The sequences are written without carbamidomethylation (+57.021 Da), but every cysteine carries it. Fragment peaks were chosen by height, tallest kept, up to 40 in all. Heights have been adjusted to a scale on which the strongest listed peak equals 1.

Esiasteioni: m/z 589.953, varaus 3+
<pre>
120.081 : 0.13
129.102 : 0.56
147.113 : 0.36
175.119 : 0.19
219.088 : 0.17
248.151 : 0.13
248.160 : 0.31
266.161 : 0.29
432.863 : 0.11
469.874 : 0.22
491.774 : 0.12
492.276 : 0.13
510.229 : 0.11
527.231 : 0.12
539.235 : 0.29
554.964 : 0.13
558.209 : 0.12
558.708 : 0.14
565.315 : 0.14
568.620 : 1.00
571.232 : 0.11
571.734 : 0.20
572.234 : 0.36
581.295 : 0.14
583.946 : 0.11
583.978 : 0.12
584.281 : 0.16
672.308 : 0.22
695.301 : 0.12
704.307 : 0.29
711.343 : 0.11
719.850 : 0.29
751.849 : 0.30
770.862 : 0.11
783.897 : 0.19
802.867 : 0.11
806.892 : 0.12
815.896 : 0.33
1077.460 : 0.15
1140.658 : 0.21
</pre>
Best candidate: HKEDM[Oxidation]EARHEQLTK (confidence 99%)
Mods: oxidation on M5
Formula: C72H118N24O26S
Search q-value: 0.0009
Taxon: Escherichia coli
Order not fixed by the main ion series: E3-D4, M5-E6, A7-Q11
Annotated peaks:
y1-H2O: 129.102
y1: 147.113
b2-H2O: 248.151
y2: 248.160
b2: 266.161
y8 2+: 491.774
y8 2+ isotope: 492.276
b4: 510.229
precursor-CH4SO 3+: 568.620
precursor-H2O 3+: 583.946
precursor-NH3 3+: 584.281
b11-H2O 2+: 695.301
b11 2+: 704.307
y12-CH4SO 2+: 719.850
y12 2+: 751.849
y13-CH4SO 2+: 783.897
b13-NH3 2+: 802.867
y13-H2O 2+: 806.892
y13 2+: 815.896

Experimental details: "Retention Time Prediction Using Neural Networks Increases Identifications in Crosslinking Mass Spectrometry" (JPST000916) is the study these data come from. The material is from Escherichia coli. E. coli K-12 lysate SEC-fractionated, crosslinked with DSS, pooled, reduced/alkylated, LysC/trypsin digested, SCX and hSAX fractionated; nano-RP C18 50 cm LC, Q Exactive HF (or Fusion Lumos), top10 stepped-HCD, precursors z=3-6. Sample conditions: material: Fanconi anaemia monoubiquitin ligase complex; extract: SCX fractionation; fraction: SCX 25 to 28. Peptides were produced with trypsin as the protease.